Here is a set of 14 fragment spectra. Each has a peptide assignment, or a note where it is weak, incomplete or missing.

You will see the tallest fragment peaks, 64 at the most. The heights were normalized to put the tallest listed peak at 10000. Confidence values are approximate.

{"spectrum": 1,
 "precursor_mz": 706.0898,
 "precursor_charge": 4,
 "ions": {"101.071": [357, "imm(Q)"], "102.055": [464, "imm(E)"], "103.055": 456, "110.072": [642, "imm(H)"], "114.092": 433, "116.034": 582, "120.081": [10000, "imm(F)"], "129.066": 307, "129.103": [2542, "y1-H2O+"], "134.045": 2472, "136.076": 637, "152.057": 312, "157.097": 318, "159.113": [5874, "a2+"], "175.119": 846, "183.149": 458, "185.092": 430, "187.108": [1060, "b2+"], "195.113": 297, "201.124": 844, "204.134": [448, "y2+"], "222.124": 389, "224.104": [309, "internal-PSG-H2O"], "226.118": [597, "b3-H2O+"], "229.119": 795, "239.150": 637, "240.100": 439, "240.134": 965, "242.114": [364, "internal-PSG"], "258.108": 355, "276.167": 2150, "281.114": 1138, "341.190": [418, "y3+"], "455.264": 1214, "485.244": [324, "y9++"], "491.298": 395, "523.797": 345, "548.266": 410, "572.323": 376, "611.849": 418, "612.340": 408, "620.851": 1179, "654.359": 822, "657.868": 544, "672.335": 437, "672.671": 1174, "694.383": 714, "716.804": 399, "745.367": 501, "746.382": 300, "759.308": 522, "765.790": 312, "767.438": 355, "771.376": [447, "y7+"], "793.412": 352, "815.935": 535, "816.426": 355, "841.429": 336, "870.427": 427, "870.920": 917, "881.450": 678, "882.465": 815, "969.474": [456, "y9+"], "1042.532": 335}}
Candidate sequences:
* SVGGPETRFPISPSGITS(+79.97)PTSSQQHGK with an M+2 precursor [0.30]
* SVGGPETRFPIS(+79.97)PSGITSPTSSQQHGK with an M+2 precursor [0.20]
* SVGGPETRFPISPSGIT(+79.97)SPTSSQQHGK with an M+2 precursor [0.05]
Positional isomers that this scan does not fully resolve.

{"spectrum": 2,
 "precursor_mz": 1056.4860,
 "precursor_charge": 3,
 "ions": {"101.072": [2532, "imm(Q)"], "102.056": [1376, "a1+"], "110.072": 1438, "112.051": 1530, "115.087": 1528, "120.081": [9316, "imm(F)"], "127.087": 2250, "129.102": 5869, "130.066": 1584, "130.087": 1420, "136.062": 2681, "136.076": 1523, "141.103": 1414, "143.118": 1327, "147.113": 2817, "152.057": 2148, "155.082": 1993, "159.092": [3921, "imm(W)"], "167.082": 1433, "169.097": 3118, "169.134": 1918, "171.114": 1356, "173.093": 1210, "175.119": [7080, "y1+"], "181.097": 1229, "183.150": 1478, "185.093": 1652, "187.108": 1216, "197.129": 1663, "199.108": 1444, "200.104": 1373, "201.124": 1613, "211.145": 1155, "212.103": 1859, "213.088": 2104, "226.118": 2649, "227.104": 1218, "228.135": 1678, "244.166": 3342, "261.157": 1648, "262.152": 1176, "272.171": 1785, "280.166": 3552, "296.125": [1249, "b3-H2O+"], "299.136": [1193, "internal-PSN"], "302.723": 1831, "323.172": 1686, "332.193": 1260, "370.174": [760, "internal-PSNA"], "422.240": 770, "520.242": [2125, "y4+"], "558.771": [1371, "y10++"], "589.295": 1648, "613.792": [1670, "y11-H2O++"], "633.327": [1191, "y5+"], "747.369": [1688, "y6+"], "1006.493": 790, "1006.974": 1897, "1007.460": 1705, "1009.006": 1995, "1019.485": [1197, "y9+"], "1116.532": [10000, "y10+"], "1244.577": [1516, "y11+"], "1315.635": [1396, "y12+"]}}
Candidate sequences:
* ESPVT(+79.97)PVKVNFQSDGWAQPSNANIETDR with an M+1 precursor [0.45]
* ES(+79.97)PVTPVKVNFQSDGWAQPSNANIETDR with an M+1 precursor [0.30]
* ESPVT(+79.97)PVKVN(+0.98)FQSDGWAQPSNANIETDR [0.10]

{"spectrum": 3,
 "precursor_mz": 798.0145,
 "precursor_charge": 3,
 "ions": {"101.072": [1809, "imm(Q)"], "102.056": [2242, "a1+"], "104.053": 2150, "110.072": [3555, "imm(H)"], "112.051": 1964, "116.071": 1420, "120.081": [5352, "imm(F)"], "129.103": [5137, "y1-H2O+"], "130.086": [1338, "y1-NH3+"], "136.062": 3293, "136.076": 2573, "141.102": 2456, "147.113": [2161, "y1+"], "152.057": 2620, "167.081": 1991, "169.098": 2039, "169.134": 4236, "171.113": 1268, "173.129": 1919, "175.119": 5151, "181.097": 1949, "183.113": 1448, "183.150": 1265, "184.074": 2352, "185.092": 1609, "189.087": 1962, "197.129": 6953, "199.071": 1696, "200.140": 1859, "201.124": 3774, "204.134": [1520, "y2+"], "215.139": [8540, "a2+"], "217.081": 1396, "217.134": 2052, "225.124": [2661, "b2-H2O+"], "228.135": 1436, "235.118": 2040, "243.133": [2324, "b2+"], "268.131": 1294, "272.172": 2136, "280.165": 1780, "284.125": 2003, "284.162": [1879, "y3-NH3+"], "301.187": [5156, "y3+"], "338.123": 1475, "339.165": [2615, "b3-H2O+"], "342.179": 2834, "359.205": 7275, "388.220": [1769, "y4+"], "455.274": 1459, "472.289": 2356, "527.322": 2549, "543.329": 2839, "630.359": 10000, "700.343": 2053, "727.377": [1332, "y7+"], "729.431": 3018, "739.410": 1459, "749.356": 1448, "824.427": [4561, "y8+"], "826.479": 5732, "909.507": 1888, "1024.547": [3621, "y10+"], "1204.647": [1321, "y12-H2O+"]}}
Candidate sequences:
* ELNPFS(+79.97)S(+79.97)PHPTLSPPNQSPGK with an M+1 precursor [0.20]
* ELNPFSS(+79.97)PHPTLS(+79.97)PPNQSPGK with an M+1 precursor [0.20]
* ELNPFSS(+79.97)PHPT(+79.97)LSPPNQSPGK with an M+1 precursor [0.15]
* ELN(+0.98)PFS(+79.97)S(+79.97)PHPTLSPPNQSPGK [0.15]

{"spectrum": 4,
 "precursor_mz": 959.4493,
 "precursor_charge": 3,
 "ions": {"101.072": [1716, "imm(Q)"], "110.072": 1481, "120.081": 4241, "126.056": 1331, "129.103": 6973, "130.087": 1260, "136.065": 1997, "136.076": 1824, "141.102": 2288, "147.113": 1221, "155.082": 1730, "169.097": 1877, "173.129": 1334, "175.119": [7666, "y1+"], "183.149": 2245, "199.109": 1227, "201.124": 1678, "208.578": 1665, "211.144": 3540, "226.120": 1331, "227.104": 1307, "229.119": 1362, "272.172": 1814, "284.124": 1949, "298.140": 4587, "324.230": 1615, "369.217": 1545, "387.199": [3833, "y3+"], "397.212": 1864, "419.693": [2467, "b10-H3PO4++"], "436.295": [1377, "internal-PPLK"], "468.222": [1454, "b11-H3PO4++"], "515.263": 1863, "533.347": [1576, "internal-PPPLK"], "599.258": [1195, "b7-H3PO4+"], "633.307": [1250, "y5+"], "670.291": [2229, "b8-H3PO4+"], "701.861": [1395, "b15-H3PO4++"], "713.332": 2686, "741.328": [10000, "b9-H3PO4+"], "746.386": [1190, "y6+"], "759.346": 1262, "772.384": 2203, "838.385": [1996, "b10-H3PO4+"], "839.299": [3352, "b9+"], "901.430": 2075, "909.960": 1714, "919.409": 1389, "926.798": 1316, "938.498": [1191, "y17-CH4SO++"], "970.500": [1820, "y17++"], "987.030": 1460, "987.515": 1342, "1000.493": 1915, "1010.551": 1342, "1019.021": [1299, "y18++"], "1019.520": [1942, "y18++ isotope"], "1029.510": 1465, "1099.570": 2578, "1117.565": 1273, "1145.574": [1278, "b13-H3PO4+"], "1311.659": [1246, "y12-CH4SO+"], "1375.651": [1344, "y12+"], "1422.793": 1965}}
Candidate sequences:
* DSGRGGS(+79.97)AAPPPLKEGEDSLQIM(+15.99)VPDR with an M+1 precursor [0.55]
* DS(+79.97)GRGGSAAPPPLKEGEDSLQIM(+15.99)VPDR with an M+1 precursor [0.35]
Positional isomers that this scan does not fully resolve.

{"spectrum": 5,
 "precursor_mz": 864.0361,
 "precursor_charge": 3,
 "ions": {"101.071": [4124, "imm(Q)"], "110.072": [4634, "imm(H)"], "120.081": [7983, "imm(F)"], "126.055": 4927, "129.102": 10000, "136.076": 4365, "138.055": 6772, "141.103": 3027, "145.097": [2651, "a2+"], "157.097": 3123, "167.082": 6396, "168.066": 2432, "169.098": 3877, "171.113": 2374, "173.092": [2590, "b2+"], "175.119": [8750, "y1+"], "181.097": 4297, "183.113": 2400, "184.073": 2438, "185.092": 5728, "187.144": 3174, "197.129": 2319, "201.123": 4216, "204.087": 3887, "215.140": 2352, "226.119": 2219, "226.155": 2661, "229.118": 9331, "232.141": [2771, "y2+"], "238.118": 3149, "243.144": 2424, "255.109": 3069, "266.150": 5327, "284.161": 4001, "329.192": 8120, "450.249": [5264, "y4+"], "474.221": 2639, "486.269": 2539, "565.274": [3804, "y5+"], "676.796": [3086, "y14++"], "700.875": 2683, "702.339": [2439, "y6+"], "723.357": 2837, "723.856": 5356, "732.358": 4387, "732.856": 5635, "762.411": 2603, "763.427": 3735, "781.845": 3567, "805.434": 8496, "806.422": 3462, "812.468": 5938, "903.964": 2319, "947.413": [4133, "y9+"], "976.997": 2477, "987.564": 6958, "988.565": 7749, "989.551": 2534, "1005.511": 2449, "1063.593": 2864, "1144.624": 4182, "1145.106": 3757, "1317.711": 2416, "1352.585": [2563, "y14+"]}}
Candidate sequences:
* TASGQS(+79.97)AQQQGLGGSGFGGMHDAFGR with an M+1 precursor [0.50]
* TAS(+79.97)GQSAQQQGLGGSGFGGMHDAFGR with an M+1 precursor [0.35]
Positional isomers that this scan does not fully resolve.

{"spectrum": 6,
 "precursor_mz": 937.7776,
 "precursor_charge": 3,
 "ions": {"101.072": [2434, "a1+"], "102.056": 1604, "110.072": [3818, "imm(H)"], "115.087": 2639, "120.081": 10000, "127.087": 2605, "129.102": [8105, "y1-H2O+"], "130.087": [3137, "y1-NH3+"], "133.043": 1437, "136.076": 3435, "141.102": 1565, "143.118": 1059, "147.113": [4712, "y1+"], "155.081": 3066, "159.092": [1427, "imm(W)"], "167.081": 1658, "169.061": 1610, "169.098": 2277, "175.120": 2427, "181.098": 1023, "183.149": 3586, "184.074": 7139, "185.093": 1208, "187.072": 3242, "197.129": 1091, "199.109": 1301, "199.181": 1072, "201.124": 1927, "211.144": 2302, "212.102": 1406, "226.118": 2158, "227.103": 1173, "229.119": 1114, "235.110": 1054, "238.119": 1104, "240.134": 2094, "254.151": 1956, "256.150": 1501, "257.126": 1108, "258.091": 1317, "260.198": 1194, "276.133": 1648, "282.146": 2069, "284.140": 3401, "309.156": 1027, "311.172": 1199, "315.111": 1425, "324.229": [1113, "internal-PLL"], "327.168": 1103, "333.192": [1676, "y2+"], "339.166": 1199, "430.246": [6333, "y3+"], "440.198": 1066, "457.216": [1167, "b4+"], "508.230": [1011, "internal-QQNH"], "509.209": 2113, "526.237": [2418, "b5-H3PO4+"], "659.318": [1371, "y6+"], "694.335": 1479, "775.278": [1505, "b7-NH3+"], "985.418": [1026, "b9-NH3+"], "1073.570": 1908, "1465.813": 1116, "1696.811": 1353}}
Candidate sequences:
* QRGDS(+79.97)PAPLLISDLQQNHTGGDPWK with an M+1 precursor [0.40]
* QRGDS(+79.97)PAPLLISDLQQN(+0.98)HTGGDPWK [0.30]
* QRGDS(+79.97)PAPLLISDLQ(+0.98)QNHTGGDPWK [0.10]
* QRGDS(+79.97)PAPLLISDLQQ(+0.98)NHTGGDPWK [0.10]
A deamidated peptide is hard to tell from a heavier isotope of the unmodified one.

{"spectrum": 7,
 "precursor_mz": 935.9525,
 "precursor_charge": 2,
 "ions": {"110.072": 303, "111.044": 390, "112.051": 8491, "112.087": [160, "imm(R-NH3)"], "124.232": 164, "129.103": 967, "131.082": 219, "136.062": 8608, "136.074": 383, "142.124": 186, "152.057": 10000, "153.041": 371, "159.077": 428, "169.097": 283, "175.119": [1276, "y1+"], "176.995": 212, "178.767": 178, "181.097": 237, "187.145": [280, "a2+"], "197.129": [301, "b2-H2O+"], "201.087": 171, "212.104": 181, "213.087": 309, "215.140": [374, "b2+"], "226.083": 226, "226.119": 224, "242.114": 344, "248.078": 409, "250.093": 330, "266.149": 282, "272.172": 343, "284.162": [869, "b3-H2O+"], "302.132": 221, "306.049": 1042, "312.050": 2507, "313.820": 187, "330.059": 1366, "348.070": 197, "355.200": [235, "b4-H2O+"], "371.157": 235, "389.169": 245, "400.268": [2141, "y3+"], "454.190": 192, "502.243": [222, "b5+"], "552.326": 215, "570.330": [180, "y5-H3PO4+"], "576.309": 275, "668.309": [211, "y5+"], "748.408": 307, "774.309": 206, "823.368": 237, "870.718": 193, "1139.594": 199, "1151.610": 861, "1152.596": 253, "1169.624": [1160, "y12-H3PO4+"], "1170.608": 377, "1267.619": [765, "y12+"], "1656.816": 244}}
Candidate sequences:
* LTSAETPAGSTSVST(+79.97)PKR with an M+1 precursor [0.70]
* LTSAETPAGSTSVS(+79.97)TPKR with an M+1 precursor [0.15]
Positional isomers that this scan does not fully resolve.

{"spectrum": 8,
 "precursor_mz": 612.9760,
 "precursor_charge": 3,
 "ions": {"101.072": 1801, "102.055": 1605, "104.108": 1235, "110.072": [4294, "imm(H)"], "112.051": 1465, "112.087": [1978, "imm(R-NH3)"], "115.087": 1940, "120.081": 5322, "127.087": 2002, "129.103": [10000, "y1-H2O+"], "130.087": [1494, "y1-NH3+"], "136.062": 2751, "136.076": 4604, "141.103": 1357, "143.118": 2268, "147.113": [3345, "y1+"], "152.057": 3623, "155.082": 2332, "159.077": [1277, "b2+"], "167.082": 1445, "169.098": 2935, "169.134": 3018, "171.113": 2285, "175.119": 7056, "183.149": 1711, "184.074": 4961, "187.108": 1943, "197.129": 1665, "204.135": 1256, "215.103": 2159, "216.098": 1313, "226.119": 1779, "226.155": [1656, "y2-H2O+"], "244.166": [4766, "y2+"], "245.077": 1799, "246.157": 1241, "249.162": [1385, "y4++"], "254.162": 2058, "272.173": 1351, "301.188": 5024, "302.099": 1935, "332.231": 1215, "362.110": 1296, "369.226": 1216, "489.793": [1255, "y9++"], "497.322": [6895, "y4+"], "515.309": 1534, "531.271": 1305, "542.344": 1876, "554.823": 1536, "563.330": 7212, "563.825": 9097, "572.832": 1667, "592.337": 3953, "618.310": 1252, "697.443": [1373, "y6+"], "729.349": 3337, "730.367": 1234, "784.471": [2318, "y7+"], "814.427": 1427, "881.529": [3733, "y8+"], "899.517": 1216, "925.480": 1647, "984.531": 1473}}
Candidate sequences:
* ASS(+79.97)PTHTPPPSTVPRPK [0.50]
* ASSPTHT(+79.97)PPPSTVPRPK [0.30]
* ASSPT(+79.97)HTPPPSTVPRPK [0.05]
Positional isomers that this scan does not fully resolve.

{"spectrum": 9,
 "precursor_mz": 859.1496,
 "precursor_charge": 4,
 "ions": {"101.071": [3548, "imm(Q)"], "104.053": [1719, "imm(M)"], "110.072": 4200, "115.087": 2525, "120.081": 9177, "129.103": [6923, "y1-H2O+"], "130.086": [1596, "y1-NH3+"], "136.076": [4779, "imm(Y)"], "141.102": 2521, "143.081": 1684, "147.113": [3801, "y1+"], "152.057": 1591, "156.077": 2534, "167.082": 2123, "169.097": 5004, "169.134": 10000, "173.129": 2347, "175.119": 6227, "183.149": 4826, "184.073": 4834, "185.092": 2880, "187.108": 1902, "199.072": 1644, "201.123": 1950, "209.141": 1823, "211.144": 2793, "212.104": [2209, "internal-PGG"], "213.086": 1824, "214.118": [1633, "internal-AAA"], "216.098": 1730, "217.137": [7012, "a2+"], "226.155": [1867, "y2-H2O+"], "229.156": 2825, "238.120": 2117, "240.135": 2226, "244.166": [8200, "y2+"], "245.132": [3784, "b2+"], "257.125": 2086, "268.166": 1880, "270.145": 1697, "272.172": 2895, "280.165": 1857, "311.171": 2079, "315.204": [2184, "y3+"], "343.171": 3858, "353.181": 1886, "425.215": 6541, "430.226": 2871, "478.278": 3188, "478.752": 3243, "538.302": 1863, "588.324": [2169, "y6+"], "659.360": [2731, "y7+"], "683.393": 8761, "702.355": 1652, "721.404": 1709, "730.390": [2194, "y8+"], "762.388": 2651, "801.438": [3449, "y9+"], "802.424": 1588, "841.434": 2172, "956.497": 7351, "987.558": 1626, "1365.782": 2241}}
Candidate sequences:
* LMYSQTT(+79.97)PRPGGPDRTSTSSTTASAAAAAAMAPK with an M+1 precursor [0.20]
* LMYS(+79.97)QTTPRPGGPDRTSTSSTTASAAAAAAMAPK with an M+1 precursor [0.10]
* LMYSQT(+79.97)TPRPGGPDRTSTSSTTASAAAAAAMAPK with an M+1 precursor [0.05]
Positional isomers that this scan does not fully resolve.

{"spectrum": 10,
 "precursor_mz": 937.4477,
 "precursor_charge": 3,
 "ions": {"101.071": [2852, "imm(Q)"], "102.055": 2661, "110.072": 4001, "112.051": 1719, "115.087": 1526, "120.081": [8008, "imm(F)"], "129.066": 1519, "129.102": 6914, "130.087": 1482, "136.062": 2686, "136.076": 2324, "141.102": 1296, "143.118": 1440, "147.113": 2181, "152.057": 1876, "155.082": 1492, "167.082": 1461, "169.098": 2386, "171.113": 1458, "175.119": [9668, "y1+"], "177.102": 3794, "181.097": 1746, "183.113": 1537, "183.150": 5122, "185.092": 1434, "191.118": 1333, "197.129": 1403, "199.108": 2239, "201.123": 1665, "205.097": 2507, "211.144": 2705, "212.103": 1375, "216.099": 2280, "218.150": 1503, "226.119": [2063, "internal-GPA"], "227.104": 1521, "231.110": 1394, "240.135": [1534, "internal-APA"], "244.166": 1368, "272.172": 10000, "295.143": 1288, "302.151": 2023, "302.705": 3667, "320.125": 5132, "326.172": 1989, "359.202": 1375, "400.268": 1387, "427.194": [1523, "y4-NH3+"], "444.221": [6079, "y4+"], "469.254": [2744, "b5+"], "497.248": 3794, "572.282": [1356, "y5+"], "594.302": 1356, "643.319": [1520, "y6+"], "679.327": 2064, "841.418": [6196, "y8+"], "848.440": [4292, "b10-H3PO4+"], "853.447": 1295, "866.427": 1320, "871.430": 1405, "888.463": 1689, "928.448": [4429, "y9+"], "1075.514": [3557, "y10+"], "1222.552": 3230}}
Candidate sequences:
* SRGPAPAAGT(+79.97)PSQSQLFFSPTAQPGDR with an M+2 precursor [0.70]
* S(+79.97)RGPAPAAGTPSQSQLFFSPTAQPGDR with an M+2 precursor [0.10]
Positional isomers that this scan does not fully resolve.

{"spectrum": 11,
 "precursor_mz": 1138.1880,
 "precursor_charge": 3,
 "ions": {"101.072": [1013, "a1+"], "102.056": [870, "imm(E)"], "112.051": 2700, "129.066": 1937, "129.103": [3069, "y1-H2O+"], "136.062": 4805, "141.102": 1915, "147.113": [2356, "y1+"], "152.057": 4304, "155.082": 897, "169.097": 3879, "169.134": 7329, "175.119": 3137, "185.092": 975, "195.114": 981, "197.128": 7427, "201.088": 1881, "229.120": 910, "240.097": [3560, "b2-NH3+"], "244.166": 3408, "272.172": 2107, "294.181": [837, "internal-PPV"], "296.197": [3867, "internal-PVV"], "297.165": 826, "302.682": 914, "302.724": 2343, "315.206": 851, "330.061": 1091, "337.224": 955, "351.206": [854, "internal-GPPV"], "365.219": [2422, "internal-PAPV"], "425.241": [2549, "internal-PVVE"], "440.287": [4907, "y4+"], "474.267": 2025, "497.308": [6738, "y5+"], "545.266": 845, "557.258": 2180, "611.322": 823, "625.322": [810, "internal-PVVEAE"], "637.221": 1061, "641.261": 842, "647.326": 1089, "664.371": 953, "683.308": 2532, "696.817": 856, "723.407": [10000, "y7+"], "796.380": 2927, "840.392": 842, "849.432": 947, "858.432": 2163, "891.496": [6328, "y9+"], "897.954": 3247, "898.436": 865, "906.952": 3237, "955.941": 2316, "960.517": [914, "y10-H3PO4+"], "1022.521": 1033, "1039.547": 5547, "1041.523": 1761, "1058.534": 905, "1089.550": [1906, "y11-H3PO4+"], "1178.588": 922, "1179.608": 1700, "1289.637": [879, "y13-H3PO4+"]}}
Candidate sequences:
* QQETNGEKAESETPAPVVEAEES(+79.97)PAPEGPPVK with an M+1 precursor [0.90]
Order not fixed by the main ion series: Q1-S23, P24-A25, P26-E27, P29-V31

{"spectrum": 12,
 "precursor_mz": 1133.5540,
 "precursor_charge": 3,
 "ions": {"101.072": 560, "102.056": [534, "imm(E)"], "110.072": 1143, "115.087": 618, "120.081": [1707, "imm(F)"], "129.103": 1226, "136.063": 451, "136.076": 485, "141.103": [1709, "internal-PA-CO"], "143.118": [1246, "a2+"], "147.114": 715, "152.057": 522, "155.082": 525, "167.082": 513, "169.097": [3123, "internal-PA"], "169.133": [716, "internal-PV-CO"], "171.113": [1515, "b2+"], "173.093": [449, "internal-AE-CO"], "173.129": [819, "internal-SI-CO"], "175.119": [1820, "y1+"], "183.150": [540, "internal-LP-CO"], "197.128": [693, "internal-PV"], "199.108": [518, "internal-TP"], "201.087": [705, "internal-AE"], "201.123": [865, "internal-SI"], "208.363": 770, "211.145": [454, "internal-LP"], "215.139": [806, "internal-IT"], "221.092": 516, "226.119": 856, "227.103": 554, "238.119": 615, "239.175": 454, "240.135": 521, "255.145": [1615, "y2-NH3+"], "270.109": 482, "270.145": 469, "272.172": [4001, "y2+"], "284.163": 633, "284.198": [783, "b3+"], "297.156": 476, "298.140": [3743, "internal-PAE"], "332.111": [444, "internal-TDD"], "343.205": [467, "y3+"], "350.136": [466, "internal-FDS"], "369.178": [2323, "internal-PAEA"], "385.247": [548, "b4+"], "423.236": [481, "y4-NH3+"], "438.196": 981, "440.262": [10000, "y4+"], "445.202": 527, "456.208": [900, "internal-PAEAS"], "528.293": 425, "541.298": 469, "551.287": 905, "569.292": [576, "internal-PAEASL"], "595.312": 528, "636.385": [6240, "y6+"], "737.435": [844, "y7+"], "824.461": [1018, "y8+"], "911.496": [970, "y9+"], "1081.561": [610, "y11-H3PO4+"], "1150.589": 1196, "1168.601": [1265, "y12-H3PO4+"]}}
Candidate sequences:
* GIITDDAFDSITSLLPAEASLSS(+79.97)TSSTPVPAPR with an M+2 precursor [0.45]
* GIITDDAFDSITSLLPAEASLSST(+79.97)SSTPVPAPR with an M+2 precursor [0.30]
* GIITDDAFDSITSLLPAEASLS(+79.97)STSSTPVPAPR with an M+2 precursor [0.10]
Positional isomers that this scan does not fully resolve.

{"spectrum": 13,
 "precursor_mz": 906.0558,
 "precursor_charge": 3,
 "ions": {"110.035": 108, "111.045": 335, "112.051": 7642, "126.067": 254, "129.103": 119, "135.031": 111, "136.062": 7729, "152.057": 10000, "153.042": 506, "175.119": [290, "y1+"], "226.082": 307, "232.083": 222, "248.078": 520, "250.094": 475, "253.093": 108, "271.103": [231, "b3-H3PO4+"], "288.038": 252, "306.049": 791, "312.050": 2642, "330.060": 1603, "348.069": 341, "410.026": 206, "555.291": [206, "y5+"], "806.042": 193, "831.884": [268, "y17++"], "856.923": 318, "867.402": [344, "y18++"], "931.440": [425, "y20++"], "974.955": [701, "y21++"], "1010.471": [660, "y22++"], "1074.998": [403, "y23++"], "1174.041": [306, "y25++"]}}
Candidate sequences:
* NSS(+79.97)PTEASGAAGSTETTSGGSSRPGPER with an M+1 precursor [0.65]
* NS(+79.97)SPTEASGAAGSTETTSGGSSRPGPER with an M+1 precursor [0.20]
Positional isomers that this scan does not fully resolve.

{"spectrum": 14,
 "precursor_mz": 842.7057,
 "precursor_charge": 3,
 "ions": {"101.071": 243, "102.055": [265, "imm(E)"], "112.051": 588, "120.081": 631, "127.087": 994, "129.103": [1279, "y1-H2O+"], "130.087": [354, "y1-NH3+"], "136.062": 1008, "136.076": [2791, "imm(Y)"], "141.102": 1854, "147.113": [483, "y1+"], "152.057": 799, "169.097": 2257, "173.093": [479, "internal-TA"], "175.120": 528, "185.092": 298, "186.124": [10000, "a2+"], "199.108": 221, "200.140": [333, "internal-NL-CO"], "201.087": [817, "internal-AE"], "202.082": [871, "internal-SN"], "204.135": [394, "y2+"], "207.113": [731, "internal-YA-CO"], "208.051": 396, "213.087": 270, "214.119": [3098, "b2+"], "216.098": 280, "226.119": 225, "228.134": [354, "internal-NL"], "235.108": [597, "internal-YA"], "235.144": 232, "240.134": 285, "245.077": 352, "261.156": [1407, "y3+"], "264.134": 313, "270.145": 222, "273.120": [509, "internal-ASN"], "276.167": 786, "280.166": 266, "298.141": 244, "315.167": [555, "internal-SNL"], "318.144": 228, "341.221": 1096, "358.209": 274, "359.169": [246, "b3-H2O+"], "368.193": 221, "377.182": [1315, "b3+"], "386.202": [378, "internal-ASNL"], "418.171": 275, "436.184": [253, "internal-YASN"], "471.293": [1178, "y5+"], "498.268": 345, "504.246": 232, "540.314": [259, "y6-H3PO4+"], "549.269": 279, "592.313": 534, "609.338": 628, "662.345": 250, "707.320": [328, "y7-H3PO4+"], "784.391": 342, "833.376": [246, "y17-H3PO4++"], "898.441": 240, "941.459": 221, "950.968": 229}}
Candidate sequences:
* NVYASNLAETDAGTANKS(+79.97)S(+79.97)PLGGK with an M+1 precursor [0.65]
* NVYASNLAETDAGT(+79.97)ANKSS(+79.97)PLGGK with an M+1 precursor [0.10]
* NVYASNLAET(+79.97)DAGTANKSS(+79.97)PLGGK with an M+1 precursor [0.10]
Positional isomers that this scan does not fully resolve.

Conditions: Sample origin: Neurospora crassa. Protease used: trypsin. Acquisition instrument: Q Exactive.